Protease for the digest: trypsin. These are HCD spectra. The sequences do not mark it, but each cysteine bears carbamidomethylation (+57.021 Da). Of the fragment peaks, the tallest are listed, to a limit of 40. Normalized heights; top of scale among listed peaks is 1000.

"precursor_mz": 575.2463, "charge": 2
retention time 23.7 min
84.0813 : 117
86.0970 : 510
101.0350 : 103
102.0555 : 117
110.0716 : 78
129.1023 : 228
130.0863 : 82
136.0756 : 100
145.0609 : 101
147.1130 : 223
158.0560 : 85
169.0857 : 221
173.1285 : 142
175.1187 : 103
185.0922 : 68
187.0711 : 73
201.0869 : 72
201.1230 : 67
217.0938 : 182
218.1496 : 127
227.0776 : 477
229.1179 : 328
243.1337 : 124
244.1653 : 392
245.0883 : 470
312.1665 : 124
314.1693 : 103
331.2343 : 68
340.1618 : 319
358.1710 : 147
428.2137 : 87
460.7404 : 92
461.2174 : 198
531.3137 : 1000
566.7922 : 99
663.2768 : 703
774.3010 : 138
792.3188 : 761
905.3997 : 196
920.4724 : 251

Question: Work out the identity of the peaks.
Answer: 147.1130 [y_1 +K], 244.1653 [y_2 +P], 461.2174 [y_4 +GC], 663.2768 [y_6 +SD], 792.3188 [y_7 +E], 905.3997 [y_8 +L], 101.0350 [b_1 +[+43.0058]-G], 158.0560 [b_2 +G], 245.0883 [b_3 +S], 358.1710 [b_4 +L], 129.1023 [y_1-H2O], 130.0863 [y_1-NH3], 774.3010 [y_7-H2O], 227.0776 [b_3-H2O], 340.1618 [b_4-H2O], 217.0938 [a_3], 145.0609 [int(GS)], 173.1285 [int(SL-CO)], 201.1230 [int(SL)], 243.1337 [int(LE)], 84.0813 [imm(K-NH3)], 86.0970 [imm(L/I)], 102.0555 [imm(E)]

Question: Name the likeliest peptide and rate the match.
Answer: [+43.0058]-GGSLESDGCPK
Reliability: 0.99
Alternative assignments: none close

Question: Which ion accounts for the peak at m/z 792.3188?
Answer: The signal at m/z 792.3188 corresponds to y_7, namely the last 7 residues (ESDGCPK), charge 1+.

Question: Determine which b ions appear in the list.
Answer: b1, b2, b3 and b4.